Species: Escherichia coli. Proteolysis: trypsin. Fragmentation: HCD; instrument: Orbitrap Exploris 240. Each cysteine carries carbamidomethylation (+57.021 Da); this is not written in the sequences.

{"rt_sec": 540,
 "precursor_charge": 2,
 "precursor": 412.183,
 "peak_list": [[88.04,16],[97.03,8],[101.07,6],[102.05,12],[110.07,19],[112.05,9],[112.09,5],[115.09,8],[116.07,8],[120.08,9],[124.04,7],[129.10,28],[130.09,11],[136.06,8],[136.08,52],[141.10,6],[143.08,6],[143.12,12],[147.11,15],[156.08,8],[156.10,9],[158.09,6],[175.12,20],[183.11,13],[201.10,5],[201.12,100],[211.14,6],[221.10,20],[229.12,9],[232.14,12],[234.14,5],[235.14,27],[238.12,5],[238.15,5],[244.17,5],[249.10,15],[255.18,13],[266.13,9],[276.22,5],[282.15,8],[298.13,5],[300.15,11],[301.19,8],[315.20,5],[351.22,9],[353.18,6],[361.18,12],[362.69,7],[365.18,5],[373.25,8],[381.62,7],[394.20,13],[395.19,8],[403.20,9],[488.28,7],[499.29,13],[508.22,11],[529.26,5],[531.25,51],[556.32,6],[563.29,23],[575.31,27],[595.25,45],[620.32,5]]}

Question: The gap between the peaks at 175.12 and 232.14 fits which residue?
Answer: The spacing comes out at 57.02. That corresponds to glycine (G), residue mass 57.02.

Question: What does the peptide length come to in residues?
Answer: 7 residues.

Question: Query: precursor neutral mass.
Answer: 822.351 Da, found by subtracting 1.00728 from the m/z and multiplying the difference by 2.

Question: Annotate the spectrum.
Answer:
y1 +R 175.12
y2 +G 232.14
y3 +E 361.18
y4 +M(ox) 508.22
y5 +S 595.25
y5^2 298.13
b2 +DL 229.12
y1-NH3 158.09
y5-CH4SO 531.25
y5-CH4SO^2 266.13
a1 88.04
a2 201.12
E immonium 102.05
R-NH3 immonium 112.09

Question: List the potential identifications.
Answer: {"DLSM(ox)EGR": 0.99}

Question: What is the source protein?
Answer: 3-isopropylmalate dehydratase large subunit (leuC, Q8XA00), residues 210 to 216.